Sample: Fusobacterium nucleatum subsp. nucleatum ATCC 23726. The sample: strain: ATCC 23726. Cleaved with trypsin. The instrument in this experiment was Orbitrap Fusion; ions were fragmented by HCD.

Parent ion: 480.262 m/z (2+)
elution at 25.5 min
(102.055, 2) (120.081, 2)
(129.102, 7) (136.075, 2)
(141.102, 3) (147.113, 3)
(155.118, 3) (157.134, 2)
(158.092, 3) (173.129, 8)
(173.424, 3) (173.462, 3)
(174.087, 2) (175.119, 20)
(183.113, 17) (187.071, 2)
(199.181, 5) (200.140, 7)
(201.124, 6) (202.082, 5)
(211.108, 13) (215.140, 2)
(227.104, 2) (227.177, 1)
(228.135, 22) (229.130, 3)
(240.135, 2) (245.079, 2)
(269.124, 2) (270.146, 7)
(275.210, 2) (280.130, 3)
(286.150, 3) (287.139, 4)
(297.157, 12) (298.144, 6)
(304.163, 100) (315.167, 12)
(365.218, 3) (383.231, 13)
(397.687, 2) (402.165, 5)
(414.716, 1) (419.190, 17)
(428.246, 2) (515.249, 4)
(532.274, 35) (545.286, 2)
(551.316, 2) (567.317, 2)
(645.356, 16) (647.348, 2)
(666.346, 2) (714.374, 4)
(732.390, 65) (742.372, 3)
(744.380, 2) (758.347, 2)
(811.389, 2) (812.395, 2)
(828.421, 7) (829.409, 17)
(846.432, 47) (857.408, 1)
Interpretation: INSLLDER, 0.99
Mods: none
Molecular formula: C40H70N12O15
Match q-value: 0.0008
Measured neutral mass: 958.509 Da
Explained peaks:
  175.119 y1
  304.163 y2
  419.190 y3
  532.274 y4
  645.356 y5
  732.390 y6
  846.432 y7
  228.135 b2
  315.167 b3
  158.092 y1-17
  286.150 y2-18
  287.139 y2-17
  402.165 y3-17
  515.249 y4-17
  714.374 y6-18
  828.421 y7-18
  829.409 y7-17
  414.716 y7-18^2
  211.108 b2-17
  297.157 b3-18
  298.144 b3-17
  200.140 a2
  173.129 int(SL-28)
  174.087 int(NS-28)
  183.113 int(SL-18)
  199.181 int(LL-28)
  201.124 int(SL)
  202.082 int(NS)
  227.177 int(LL)
  245.079 int(DE)
  102.055 imm(E)